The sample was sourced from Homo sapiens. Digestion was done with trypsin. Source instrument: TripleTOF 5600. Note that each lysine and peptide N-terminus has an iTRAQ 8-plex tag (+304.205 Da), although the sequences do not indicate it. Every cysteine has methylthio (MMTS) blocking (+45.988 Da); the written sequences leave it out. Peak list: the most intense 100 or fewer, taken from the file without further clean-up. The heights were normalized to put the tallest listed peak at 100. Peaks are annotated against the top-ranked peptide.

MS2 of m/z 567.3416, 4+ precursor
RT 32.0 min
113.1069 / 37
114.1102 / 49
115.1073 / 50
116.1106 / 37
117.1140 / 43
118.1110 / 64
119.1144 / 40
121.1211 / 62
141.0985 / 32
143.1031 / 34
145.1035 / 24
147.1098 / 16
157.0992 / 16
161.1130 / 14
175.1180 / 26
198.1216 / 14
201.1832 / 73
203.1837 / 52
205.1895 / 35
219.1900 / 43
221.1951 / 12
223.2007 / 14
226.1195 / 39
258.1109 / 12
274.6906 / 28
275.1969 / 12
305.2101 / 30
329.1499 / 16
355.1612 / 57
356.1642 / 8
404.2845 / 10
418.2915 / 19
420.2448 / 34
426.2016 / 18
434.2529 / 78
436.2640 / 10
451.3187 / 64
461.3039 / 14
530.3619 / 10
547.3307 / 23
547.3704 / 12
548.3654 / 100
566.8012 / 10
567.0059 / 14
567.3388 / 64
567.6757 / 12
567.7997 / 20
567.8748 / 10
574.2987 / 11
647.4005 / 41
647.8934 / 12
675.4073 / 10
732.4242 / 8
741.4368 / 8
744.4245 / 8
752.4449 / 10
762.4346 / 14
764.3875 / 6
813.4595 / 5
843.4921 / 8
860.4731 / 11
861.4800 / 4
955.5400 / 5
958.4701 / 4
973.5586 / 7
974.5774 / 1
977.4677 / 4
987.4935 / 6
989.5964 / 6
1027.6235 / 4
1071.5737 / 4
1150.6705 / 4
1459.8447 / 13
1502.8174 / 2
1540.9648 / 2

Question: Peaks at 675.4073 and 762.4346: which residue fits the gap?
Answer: A difference of 87.0273 is observed; it matches serine (S), residue mass 87.0320.

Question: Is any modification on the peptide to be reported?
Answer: Negative.

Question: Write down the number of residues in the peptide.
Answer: Its length is 12 residues.

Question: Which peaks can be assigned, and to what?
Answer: y1 = 451.3187, y2 = 548.3654, y2^2+ = 274.6906, y6 = 973.5586, b1 = 434.2529, b2 = 547.3307, b3 = 675.4073, b4 = 762.4346, b6^2+ = 647.4005, y2-18 = 530.3619, y6-18 = 955.5400, b4-18 = 744.4245, b5-18 = 843.4921, precursor^4+ = 567.3388, internal-PQE = 355.1612, tag ion = 305.2101, tag reporter = 113.1069, tag reporter = 114.1102, tag reporter = 115.1073, tag reporter = 116.1106, tag reporter = 117.1140, tag reporter = 118.1110, tag reporter = 119.1144, tag reporter = 121.1211, internal-PQE 13C = 356.1642

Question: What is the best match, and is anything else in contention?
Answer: ELQSVKPQEAPK
Probability correct: 99%

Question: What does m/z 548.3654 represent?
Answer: The ion at m/z 548.3654 is y2, corresponding to the last 2 residues (PK), charge 1+.

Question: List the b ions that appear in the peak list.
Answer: b1, b2, b3, b4 and b6.

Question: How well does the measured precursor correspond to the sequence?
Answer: By calculation the m/z is 567.3438, which means an error of -3.9 ppm.